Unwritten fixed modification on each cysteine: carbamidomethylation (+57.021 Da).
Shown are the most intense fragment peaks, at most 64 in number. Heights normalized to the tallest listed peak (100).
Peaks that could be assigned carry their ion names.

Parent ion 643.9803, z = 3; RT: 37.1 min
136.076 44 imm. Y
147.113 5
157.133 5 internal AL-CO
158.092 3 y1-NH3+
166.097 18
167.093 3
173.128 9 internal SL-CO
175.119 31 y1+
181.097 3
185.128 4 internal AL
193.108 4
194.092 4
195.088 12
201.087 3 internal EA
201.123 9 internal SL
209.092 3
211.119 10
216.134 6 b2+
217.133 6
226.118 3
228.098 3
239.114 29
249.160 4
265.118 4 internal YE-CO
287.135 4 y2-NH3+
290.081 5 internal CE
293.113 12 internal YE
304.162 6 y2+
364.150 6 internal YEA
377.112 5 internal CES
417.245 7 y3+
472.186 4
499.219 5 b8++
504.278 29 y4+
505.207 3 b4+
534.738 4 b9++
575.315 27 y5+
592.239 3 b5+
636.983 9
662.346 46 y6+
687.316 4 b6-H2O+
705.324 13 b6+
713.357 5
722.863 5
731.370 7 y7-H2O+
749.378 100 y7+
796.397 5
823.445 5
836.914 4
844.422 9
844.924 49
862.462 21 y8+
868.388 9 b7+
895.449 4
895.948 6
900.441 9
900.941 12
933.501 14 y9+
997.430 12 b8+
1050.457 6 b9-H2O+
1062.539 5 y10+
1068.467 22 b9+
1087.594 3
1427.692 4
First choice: SKCESLYEALSSASLER 99%
Modifications: only the fixed ones | Elemental formula: C80H132N22O31S | Calculated mass: 1928.9150 Da | Precursor mass error: +2.1 ppm | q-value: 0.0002 | From protein: Trk system potassium uptake protein TrkA (Cthe_3183, A3DK99) | Location: 265-281 | Protein's organism: Acetivibrio thermocellus | Measured neutral mass: 1928.919 Da | Residues the ladder does not order: S1-K2, C3-E4

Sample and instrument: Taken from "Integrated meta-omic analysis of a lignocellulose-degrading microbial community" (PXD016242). Conditions of this sample: organism: SEM1b microbial consortium (Ruminiclostridium thermocellum, Coprothermobacter proteolyticus, Methanothermobacter thermautotrophicus and others); material: cells from culture; medium: spruce cellulose medium; time: 23 h. Digestion protease: trypsin. Spectra were acquired by HCD fragmentation; the instrument was Q Exactive.